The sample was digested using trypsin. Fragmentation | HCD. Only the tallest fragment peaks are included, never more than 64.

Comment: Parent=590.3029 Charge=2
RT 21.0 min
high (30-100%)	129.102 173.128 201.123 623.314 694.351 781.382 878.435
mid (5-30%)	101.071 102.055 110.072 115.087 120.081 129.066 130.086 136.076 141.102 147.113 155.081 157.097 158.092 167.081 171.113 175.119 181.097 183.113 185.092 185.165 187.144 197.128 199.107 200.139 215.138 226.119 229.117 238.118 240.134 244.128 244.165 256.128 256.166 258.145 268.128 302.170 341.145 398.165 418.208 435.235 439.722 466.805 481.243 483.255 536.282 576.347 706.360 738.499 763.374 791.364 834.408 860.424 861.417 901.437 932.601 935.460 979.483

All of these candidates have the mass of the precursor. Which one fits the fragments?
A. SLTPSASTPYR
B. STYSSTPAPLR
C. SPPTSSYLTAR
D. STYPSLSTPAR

Candidate A, SLTPSASTPYR.

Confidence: 99%
Identified fragments:
175.12	y1 +R
435.24	y3 +PY
536.28	y4 +T
623.31	y5 +S
694.35	y6 +A
781.38	y7 +S
878.44	y8 +P
439.72	y8++
979.48	y9 +T
201.12	b2 +SL
302.17	b3 +T
158.09	y1-NH3
418.21	y3-NH3
763.37	y7-H2O
860.42	y8-H2O
861.42	y8-NH3
481.24	y9-H2O++
183.11	b2-H2O
173.13	a2
157.10	int. PS-CO
167.08	int. PS-H2O
171.11	int. TP-CO
181.10	int. TP-H2O
185.09	int. PS
187.14	int. LT-CO
197.13	int. LT-H2O
199.11	int. TP
215.14	int. LT
238.12	int. PSA-H2O
256.13	int. PSA
136.08	imm Y